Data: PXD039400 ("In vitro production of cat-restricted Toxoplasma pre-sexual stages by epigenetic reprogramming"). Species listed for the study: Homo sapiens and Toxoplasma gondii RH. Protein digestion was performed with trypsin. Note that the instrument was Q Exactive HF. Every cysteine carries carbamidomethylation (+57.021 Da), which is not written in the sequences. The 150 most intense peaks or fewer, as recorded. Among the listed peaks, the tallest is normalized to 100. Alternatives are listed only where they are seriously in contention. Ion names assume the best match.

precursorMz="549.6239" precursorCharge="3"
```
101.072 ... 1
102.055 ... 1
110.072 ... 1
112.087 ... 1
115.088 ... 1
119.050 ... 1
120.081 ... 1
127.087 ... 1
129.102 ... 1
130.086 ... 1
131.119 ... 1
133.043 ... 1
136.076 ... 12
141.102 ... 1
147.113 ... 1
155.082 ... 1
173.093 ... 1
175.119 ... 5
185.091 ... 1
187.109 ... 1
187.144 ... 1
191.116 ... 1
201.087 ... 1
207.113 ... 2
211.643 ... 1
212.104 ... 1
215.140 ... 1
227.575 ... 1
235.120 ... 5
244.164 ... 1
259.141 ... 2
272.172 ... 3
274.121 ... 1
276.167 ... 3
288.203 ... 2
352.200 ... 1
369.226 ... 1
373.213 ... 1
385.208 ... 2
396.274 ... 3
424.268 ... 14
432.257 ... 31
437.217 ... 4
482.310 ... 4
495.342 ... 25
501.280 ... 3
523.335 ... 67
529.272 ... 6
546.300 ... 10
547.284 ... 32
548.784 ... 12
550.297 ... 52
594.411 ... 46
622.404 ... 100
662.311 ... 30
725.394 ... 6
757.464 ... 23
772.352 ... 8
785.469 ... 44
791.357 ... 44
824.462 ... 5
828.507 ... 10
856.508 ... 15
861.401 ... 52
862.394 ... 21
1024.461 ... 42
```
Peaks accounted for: 102.06 = E immonium, 112.09 = R-NH3 immonium, 127.09 = int(GP-CO), 136.08 = Y immonium, 155.08 = int(GP), 173.09 = int(AE-CO), 175.12 = y(1), 201.09 = int(AE), 259.14 = y(2)-NH3, 276.17 = y(2), 396.27 = a(4), 424.27 = b(4), 432.26 = y(4), 495.34 = a(5), 523.34 = b(5), 529.27 = y(5)-H2O, 547.28 = y(5), 594.41 = a(6), 622.40 = b(6), 662.31 = y(6), 785.47 = b(7), 791.36 = y(7), 828.51 = a(8), 856.51 = b(8)
Peptide call: RGPLVVYAEDN(deam)GVTR
P(correct): 95%
Molecular formula: C71H115N21O24
Calculated mass: 1645.8424 Da
Backbone bonds with an ion: 10 of 14
Order taken from the database: R1-L4, G12-V13